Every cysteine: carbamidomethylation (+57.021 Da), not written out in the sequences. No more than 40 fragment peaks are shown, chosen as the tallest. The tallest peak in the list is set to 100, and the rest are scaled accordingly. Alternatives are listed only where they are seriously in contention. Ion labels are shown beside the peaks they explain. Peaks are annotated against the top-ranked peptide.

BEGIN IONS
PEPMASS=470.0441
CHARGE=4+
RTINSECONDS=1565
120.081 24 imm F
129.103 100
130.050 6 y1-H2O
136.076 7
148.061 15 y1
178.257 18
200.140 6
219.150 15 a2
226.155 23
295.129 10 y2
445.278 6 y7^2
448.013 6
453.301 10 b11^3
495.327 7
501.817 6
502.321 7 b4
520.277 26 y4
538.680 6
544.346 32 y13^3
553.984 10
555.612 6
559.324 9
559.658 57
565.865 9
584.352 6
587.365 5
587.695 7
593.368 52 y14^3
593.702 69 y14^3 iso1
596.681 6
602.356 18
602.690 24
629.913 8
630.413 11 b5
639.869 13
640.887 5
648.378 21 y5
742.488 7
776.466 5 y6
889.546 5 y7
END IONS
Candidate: VFVRKVKMLKKPKFE
Estimated probability: 99%
Calculated mass: 1876.1485 Da
Precursor error: -0.6 ppm
Precursor neutral mass: 1876.147 Da
Cleavage: one end was not made by the enzyme

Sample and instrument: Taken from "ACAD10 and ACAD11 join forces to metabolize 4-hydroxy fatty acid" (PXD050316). The sample is from Homo sapiens. Conditions of this sample: material: cell lysate affinity pull-down; extract: anti-HA pull-down. Protease used: Glu-C. Fragmentation by HCD; spectra measured on Orbitrap Fusion Lumos.